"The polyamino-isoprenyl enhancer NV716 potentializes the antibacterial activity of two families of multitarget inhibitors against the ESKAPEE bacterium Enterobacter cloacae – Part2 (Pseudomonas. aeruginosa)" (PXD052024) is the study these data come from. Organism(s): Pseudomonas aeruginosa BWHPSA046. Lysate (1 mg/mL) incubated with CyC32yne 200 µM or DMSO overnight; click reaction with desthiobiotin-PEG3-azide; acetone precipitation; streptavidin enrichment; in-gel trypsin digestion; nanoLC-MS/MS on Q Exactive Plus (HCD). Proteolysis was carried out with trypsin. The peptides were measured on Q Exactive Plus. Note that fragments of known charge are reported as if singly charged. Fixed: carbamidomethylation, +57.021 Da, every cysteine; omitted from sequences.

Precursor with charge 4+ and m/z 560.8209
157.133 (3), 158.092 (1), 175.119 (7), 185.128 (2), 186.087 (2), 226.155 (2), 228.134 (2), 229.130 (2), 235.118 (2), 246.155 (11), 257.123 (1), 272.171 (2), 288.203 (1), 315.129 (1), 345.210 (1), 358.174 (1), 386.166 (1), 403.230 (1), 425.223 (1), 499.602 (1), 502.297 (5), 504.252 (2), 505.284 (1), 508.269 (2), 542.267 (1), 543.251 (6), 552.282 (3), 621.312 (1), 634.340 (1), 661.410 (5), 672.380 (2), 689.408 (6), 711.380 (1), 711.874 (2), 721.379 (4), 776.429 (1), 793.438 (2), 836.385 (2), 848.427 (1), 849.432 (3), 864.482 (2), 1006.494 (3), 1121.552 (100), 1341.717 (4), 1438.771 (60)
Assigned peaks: 175.119: y1, 403.230: y3, 502.297: y4, 1341.717: y12, 1438.771: y13, 776.429: y14++, 185.128: b2, 689.408: b6, 345.210: b6++, 158.092: y1-NH3, 634.340: y11-NH3++, 711.380: y13-NH3++, 672.380: b6-NH3, 157.133: a2, 661.410: a6, 425.223: internal PGNR, 505.284: internal PHK(carb)V
Best match: LAPHK(carb)VIPGNRPSNTLVVER (confidence 30%); else (carb)-LAPHKVIPGNRPSNTLVVER (confidence 5%); else something else (confidence 65%)
The fragments leave the site open.
Measured neutral mass: 2239.254 Da